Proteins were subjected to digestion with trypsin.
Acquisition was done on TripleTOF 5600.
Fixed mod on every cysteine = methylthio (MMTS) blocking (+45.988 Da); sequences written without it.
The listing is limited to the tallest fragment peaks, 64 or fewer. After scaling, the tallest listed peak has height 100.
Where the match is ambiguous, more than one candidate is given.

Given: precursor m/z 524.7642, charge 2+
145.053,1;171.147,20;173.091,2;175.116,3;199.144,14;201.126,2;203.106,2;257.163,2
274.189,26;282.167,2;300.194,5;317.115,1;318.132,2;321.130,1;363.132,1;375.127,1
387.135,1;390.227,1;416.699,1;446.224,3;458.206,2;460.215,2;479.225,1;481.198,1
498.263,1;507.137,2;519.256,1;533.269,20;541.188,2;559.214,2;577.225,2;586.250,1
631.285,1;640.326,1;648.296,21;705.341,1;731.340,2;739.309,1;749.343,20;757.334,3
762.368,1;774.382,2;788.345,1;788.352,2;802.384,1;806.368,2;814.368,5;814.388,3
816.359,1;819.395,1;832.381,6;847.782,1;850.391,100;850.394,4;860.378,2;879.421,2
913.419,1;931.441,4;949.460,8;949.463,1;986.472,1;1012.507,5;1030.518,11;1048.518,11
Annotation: a2+ 171.15, b2+ 199.14, y2-NH3+ 257.16, y2+ 274.19, b3+ 300.19, internal-TTD 318.13, y8-H2O++ 416.70, y5+ 533.27, y6+ 648.30, y7-H2O+ 731.34, y7+ 749.34, b8-H2O+ 757.33, y8-H2O+ 832.38, y8+ 850.39, y9-H2O+ 931.44, y9+ 949.46
Interpretation: VVTTDSGDVR
Probability: 99%
Modified residues: none; Molecular formula: C42H73N13O18; Calculated monoisotopic mass: 1047.5197 Da; Matched intensity: 71%; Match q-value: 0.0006; Neutral mass: 1047.514 Da